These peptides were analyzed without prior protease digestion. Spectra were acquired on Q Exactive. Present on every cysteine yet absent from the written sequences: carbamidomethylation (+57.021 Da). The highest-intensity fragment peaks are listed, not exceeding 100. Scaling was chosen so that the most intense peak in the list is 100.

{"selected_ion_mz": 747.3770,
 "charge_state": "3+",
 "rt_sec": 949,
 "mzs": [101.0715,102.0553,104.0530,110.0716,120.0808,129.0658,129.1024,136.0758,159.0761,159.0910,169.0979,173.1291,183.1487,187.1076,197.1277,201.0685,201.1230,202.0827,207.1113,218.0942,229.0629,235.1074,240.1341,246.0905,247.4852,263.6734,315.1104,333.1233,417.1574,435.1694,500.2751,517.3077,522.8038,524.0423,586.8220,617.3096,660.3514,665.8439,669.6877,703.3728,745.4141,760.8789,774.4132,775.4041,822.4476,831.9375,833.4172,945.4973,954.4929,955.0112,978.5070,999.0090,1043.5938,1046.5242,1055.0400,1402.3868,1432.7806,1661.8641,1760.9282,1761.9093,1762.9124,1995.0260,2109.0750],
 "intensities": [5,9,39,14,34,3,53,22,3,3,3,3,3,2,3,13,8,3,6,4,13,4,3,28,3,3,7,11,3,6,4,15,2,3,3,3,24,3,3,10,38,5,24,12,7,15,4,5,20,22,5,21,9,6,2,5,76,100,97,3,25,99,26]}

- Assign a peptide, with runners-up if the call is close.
  MNSFVNDIFERIAGEASRLA, 99%

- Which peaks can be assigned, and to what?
  y5 (517.31), y7 (703.37), y8 (774.41), y10 (1043.59), y11++ (586.82), y12++ (660.35), y13 (1432.78), y15 (1661.86), y16 (1760.93), y17++ (954.49), y18 (1995.03), y19 (2109.08), y19++ (1055.04), b2 (246.09), b3 (333.12), y5-NH3 (500.28), y17-H2O++ (945.50), y19-NH3++ (1046.52), b2-NH3 (229.06), b3-H2O (315.11), a2 (218.09), AG-CO internal (101.07), AG internal (129.07), AS internal (159.08), NS internal (202.08), SF-CO internal (207.11), SF internal (235.11), imm E (102.06), imm M (104.05), imm F (120.08)

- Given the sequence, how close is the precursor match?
  By calculation the m/z is 747.3758, which means an error of +1.6 ppm.

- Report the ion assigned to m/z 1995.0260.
  m/z 1995.0260, ion y18, the last 18 residues (SFVNDIFERIAGEASRLA), charge 1+.

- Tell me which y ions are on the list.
  y5, y7, y8, y10, y11, y12, y13, y15, y16, y17, y18 and y19.

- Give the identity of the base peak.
  mz=1661.8641; ion=y15; description=the last 15 residues (NDIFERIAGEASRLA), charge 1+